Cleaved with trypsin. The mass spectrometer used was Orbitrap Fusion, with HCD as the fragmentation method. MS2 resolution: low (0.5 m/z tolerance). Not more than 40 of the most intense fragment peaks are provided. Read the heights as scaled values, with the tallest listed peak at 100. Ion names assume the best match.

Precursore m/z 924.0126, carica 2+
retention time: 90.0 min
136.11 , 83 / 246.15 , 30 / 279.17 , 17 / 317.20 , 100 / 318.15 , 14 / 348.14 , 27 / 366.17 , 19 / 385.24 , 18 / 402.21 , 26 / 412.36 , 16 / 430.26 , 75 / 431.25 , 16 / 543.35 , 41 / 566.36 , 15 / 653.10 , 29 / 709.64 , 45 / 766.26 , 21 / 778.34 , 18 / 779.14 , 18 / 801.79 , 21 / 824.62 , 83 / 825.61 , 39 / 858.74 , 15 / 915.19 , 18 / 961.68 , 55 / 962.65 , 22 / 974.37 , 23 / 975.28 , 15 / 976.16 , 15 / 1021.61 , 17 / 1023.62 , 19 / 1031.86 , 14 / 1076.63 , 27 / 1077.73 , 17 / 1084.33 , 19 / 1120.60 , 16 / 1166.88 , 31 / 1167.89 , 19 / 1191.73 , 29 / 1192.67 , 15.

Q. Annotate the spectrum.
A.
246.15 → b2
317.20 → b3
402.21 → a4
412.36 → y4-H2O
430.26 → b4 or y4
543.35 → b5 or y5
653.10 → y12^2 or b12^2
709.64 → y13^2 or b13^2
766.26 → y14^2
801.79 → y15^2
824.62 → y8
825.61 → y8 isotope
858.74 → y16^2
915.19 → precursor-H2O^2
961.68 → y9
962.65 → y9 isotope
1023.62 → b9
1076.63 → y10
1077.73 → y10 isotope
1120.60 → b10
1191.73 → y11
1192.67 → y11 isotope

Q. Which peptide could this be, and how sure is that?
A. MNAIIIDDHPLAIAAIR, probability 0.99

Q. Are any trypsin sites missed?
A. None.

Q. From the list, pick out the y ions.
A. y8, y9, y10, y11, y14, y15 and y16.